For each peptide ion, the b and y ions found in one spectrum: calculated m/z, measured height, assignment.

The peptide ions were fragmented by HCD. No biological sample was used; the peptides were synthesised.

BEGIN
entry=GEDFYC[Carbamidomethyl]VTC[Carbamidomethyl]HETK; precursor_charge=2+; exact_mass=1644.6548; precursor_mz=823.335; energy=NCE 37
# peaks
147.113	7 y1
187.071	62 b2
248.160	13 y2
302.098	100 b3
377.203	8 y3
449.167	7 b4
514.262	35 y4
517.723	4 y8 2+
599.255	6 y9 2+
612.230	5 b5
674.293	23 y5
730.303	2 y11 2+
775.340	41 y6
871.329	2 b7
874.409	25 y7
1034.439	38 y8
1197.503	19 y9
1344.571	3 y10
1459.598	1 y11
END

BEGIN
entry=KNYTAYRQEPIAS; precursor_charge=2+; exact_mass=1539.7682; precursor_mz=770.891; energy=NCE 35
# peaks
106.050	9 y1
177.087	18 y2
243.145	33 b2
290.171	4 y3
387.224	38 y4
406.208	24 b3
449.233	5 b7 2+
507.256	7 b4
513.262	5 b8 2+
516.266	4 y5
577.783	73 b9 2+
578.293	24 b5
626.309	100 b10 2+
682.852	47 b11 2+
718.370	27 b12 2+
741.357	7 b6
800.426	16 y7
897.458	13 b7
963.489	35 y8
1025.516	7 b8
1034.526	51 y9
1135.574	67 y10
1154.559	60 b9
1298.638	62 y11
1364.696	4 b11
1412.680	44 y12
END

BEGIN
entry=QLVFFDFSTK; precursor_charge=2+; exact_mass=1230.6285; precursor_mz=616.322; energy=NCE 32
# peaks
147.113	12 y1
242.150	35 b2
248.160	21 y2
335.193	31 y3
341.218	19 b3
446.216	4 y7 2+
482.261	49 y4
597.288	45 y5
744.356	75 y6
891.425	100 y7
990.493	70 y8
1103.577	6 y9
END

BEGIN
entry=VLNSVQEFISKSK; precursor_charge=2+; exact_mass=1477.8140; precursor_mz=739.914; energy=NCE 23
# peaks
147.113	6 y1
213.160	22 b2
234.145	14 y2
327.203	17 b3
362.240	3 y3
414.235	14 b4
449.272	22 y4
513.303	4 b5
562.356	10 y5
576.817	10 y10 2+
633.838	100 y11 2+
690.380	27 y12 2+
709.424	13 y6
838.467	15 y7
966.525	63 y8
1030.557	6 b9
1065.594	14 y9
1152.626	23 y10
1266.669	36 y11
END

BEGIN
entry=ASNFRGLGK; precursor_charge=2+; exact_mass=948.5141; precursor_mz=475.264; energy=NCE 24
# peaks
147.113	27 y1
159.076	21 b2
204.134	42 y2
273.119	5 b3
317.218	4 y3
339.208	1 y6 2+
374.240	11 y4
396.230	60 y7 2+
439.746	100 y8 2+
530.341	12 y5
576.289	10 b5
633.310	5 b6
677.409	24 y6
746.394	52 b7
791.452	41 y7
803.416	49 b8
878.484	9 y8
END

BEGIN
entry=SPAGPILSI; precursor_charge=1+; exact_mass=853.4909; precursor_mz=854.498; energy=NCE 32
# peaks
132.102	2 y1
185.092	14 b2
219.134	7 y2
256.129	15 b3
313.151	40 b4
332.218	18 y3
410.203	19 b5
445.302	1 y4
523.287	100 b6
542.355	48 y5
599.376	21 y6
636.372	79 b7
670.413	3 y7
723.404	22 b8
767.466	14 y8
END

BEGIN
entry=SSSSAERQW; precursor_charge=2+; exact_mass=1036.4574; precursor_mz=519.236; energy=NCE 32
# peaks
175.071	38 b2
205.097	14 y1
489.257	19 y3
618.299	56 y4
689.337	70 y5
705.316	10 b7
776.369	80 y6
833.375	11 b8
863.401	100 y7
950.433	9 y8
END

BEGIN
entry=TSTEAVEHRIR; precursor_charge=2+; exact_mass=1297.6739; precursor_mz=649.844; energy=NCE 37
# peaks
175.119	100 y1
189.087	40 b2
288.203	34 y2
290.135	11 b3
355.706	9 y5 2+
405.241	11 y6 2+
419.177	18 b4
440.759	76 y7 2+
444.304	8 y3
490.214	15 b5
505.281	9 y8 2+
506.246	6 b9 2+
555.804	32 y9 2+
581.363	52 y4
589.283	8 b6
599.320	33 y10 2+
710.406	20 y5
809.474	18 y6
880.511	28 y7
1009.554	14 y8
1011.485	29 b9
1110.601	14 y9
1124.569	7 b10
END

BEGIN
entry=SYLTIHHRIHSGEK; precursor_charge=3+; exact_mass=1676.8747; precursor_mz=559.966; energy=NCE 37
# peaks
147.113	39 y1
251.103	68 b2
276.155	4 y2
333.177	14 y3
364.187	10 b3
420.209	34 y4
482.260	24 y8 2+
550.789	96 y9 2+
557.268	19 y5
607.331	35 y10 2+
657.855	84 y11 2+
670.352	14 y6
714.397	100 y12 2+
826.453	22 y7
963.512	64 y8
1100.571	21 y9
END

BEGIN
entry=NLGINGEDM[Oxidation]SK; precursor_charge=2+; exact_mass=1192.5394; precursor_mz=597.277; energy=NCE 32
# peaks
147.113	5 y1
228.134	100 b2
234.145	7 y2
285.156	58 b3
381.180	17 y3
398.240	5 b4
496.207	16 y4
540.255	3 y10 2+
625.250	6 y5
682.271	32 y6
796.314	64 y7
909.398	14 y8
966.420	76 y9
END

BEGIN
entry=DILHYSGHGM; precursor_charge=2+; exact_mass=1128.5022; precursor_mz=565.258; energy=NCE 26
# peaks
150.058	4 y1
207.080	16 y2
229.118	44 b2
342.202	9 b3
344.139	11 y3
394.661	84 y7 2+
401.160	8 y4
451.203	100 y8 2+
462.222	65 b8 2+
479.261	32 b4
488.192	28 y5
490.733	56 b9 2+
507.745	17 y9 2+
642.325	13 b5
651.255	67 y6
729.357	4 b6
786.378	13 b7
788.314	63 y7
901.398	27 y8
923.437	8 b8
END

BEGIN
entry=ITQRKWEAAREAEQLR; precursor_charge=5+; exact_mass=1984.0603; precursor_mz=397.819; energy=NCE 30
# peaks
175.119	96 y1
215.139	12 b2
288.203	100 y2
407.240	8 b6 2+
416.262	44 y3
451.246	28 y7 2+
457.249	36 b11 3+
471.761	12 b7 2+
480.928	44 b12 3+
486.765	32 y8 2+
522.283	96 y9 2+
523.943	32 b13 3+
545.304	4 y4
548.297	28 y13 3+
586.805	76 y10 2+
590.983	40 y14 3+
616.341	8 y5
627.394	4 b5
679.844	20 y11 2+
685.370	4 b11 2+
720.889	4 b12 2+
785.410	8 b13 2+
END